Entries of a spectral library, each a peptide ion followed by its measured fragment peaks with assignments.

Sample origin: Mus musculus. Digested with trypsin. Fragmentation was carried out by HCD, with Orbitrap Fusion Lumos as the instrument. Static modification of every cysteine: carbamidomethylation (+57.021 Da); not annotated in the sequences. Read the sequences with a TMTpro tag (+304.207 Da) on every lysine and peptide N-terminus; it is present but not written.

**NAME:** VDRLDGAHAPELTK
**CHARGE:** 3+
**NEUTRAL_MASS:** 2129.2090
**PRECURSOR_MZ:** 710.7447
103.712 = 0.036
110.071 = 0.296 "H immonium"
125.498 = 0.048
158.964 = 0.045
160.178 = 0.049
160.437 = 0.049
165.008 = 0.052
169.097 = 0.057 "int. AP"
175.119 = 0.103
175.156 = 0.056
178.053 = 0.118
178.182 = 0.046
178.255 = 0.437
178.265 = 0.701
187.144 = 0.078 "int. LT-CO"
199.108 = 0.104 "int. PE-CO"
202.686 = 0.064
209.104 = 0.056 "int. AH"
210.025 = 0.197
215.140 = 0.054 "int. LT"
227.103 = 0.299 "int. PE"
229.001 = 0.060
230.170 = 0.295
232.178 = 0.124
305.215 = 0.149 "whole tag"
306.926 = 0.056
323.225 = 0.182
334.447 = 0.064
336.916 = 0.056
340.187 = 0.095 "int. PEL"
378.829 = 0.070
388.289 = 0.096
396.246 = 0.059
404.285 = 0.127 "b1"
442.274 = 0.194
446.279 = 0.071 "y5^2"
451.320 = 0.629 "y1"
452.264 = 0.387 "b5^2"
487.285 = 0.083
516.298 = 0.081 "b7^2"
519.308 = 0.105 "b2"
552.369 = 0.506 "y2"
554.029 = 0.064
562.315 = 0.080
570.826 = 0.517
576.313 = 0.111 "b8-NH3^2"
576.815 = 0.114 "b8-NH3^2 isotope"
584.823 = 0.975 "b8^2"
606.346 = 0.246
611.833 = 0.097 "b9-NH3^2"
620.342 = 0.600 "b9^2"
624.255 = 0.085
654.429 = 0.083
665.455 = 0.411 "y3"
668.869 = 0.118 "b10^2"
675.651 = 0.063
687.337 = 0.153
702.352 = 0.071
705.072 = 0.159 "precursor-NH3^3"
733.394 = 0.223 "b11^2"
734.414 = 0.160
735.427 = 0.116
743.880 = 0.165
744.380 = 0.272
746.399 = 0.125
763.418 = 0.062
776.434 = 0.065
794.493 = 0.129 "y4"
807.462 = 0.067
826.958 = 0.087
831.953 = 0.097 "b13-NH3^2"
840.958 = 0.089
891.548 = 1.000 "y5"
895.826 = 0.100
899.490 = 0.070
903.524 = 0.334 "b5"
908.556 = 0.092
914.013 = 0.088
943.521 = 0.064 "b6-NH3"
962.587 = 0.152 "y6"
964.990 = 0.067
977.045 = 0.086
978.037 = 0.187
979.047 = 0.249
985.541 = 0.123
986.047 = 0.430
987.553 = 0.593
1003.591 = 0.081 "a7"
1014.558 = 0.091 "b7-NH3"
1031.579 = 0.127 "b7"
1140.646 = 0.170 "a8"
1168.641 = 0.233 "b8"
1211.684 = 0.308 "a9"
1227.705 = 0.114 "y9"
1239.681 = 0.270 "b9"
1240.684 = 0.287 "b9 isotope"
1264.673 = 0.072
1265.680 = 0.109
1810.947 = 0.149
//
Reliability: 0.99

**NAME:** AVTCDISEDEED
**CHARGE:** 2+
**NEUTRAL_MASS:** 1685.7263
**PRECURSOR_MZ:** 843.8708
100.248 = 0.018
102.055 = 0.047 "E immonium"
102.340 = 0.020
109.797 = 0.022
121.078 = 0.025
163.192 = 0.028
178.262 = 0.325
181.060 = 0.046
189.087 = 0.034 "int. SE-CO"
199.071 = 0.080 "int. SE-H2O"
201.123 = 0.039 "int. VT"
210.025 = 0.036
211.555 = 0.038
217.082 = 0.147 "int. SE"
220.351 = 0.031
222.590 = 0.032
227.066 = 0.089
241.082 = 0.086 "int. EE-H2O"
242.778 = 0.031
245.077 = 0.395 "y2-H2O"
245.467 = 0.035
254.698 = 0.031
259.092 = 0.060 "int. EE"
263.087 = 0.050 "y2"
276.065 = 0.033 "int. CD"
297.772 = 0.037
313.373 = 0.036
314.099 = 0.043 "int. SED-H2O"
332.110 = 0.170 "int. SED"
338.097 = 0.050
348.257 = 0.056 "a1"
356.109 = 0.086
371.706 = 0.041
374.118 = 0.078 "y3-H2O"
376.251 = 0.190 "b1"
377.112 = 0.078 "int. TCD"
389.478 = 0.033
437.144 = 0.033
447.324 = 0.032 "a2"
461.150 = 0.054 "int. SEDE"
475.320 = 0.348 "b2"
507.165 = 0.033
558.356 = 0.041 "b3-H2O"
576.367 = 0.179 "b3"
641.724 = 0.048
641.783 = 0.039
736.399 = 0.093 "b4"
850.421 = 0.045
851.425 = 1.000 "b5"
936.518 = 0.073 "a6"
964.511 = 0.294 "b6"
991.183 = 0.035
1033.529 = 0.050 "b7-H2O"
1051.541 = 0.114 "b7"
1053.225 = 0.036
1078.342 = 0.034
1162.577 = 0.063 "b8-H2O"
1180.581 = 0.066 "b8"
1370.845 = 0.036
1494.826 = 0.041
1509.810 = 0.039
//
Reliability: 0.99

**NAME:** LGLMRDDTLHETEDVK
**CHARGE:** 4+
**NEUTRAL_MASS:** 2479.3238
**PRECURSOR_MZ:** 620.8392
102.055 = 0.045 "E immonium"
110.071 = 0.739 "H immonium"
120.081 = 0.065
136.075 = 0.078
147.113 = 0.196
158.964 = 0.147
160.043 = 0.065
175.119 = 0.072
178.053 = 0.136
178.254 = 0.088
178.263 = 0.409
187.108 = 0.048
200.139 = 0.047
201.124 = 0.042
210.026 = 0.358
212.041 = 0.040
213.087 = 0.044 "int. ET-H2O"
218.150 = 0.221
230.170 = 0.121
231.097 = 0.051 "int. ET"
267.109 = 0.055 "int. HE"
288.203 = 0.078
304.166 = 0.054
305.215 = 0.140 "whole tag"
317.218 = 0.084
323.226 = 0.140
346.125 = 0.051 "int. TED"
348.255 = 0.053
348.907 = 0.061
374.147 = 0.063
375.237 = 0.046
388.287 = 0.070
393.698 = 0.052
403.233 = 0.077
418.299 = 0.123 "b1"
424.128 = 0.157
451.320 = 1.000 "y1"
457.158 = 0.042
474.282 = 0.044
477.267 = 0.058
485.031 = 0.044
486.269 = 0.268 "b10^3"
495.794 = 0.045 "b6^2"
520.286 = 0.061
529.283 = 0.247 "b11^3"
545.330 = 0.058
548.293 = 0.073
550.389 = 0.343 "y2"
553.305 = 0.165 "b7^2"
556.961 = 0.134
562.966 = 0.169 "b12^3"
564.402 = 0.082
581.363 = 0.067
588.407 = 0.041 "b3"
590.643 = 0.053
599.878 = 0.080
599.975 = 0.056
603.828 = 0.327 "b8^2"
606.315 = 0.081
612.218 = 0.042
616.336 = 0.111 "precursor-H2O^4"
616.587 = 0.103 "precursor-NH3^4"
637.852 = 0.042 "y8^2"
638.318 = 0.099
638.368 = 0.061
638.860 = 0.046
644.323 = 0.261 "b14^3"
646.373 = 0.212
651.364 = 0.064 "b9-H2O^2"
660.370 = 0.857 "b9^2"
665.415 = 0.316 "y3"
668.354 = 0.041
696.390 = 0.344
714.909 = 0.136
728.901 = 0.233 "b10^2"
731.464 = 0.040
738.427 = 0.146
739.431 = 0.196
774.070 = 0.063
776.079 = 0.042
793.424 = 0.076 "b11^2"
794.467 = 0.169 "y4"
795.457 = 0.055
802.503 = 0.068
809.472 = 0.056
837.486 = 0.050
850.931 = 0.079
851.446 = 0.098
852.439 = 0.182
854.466 = 0.100
895.507 = 0.222 "y5"
915.586 = 0.054
924.500 = 0.564
965.981 = 0.086 "b14^2"
1023.563 = 0.137
1083.585 = 0.063
1084.588 = 0.142
1094.604 = 0.085
1165.615 = 0.065
1319.719 = 0.066
//
Reliability: 0.99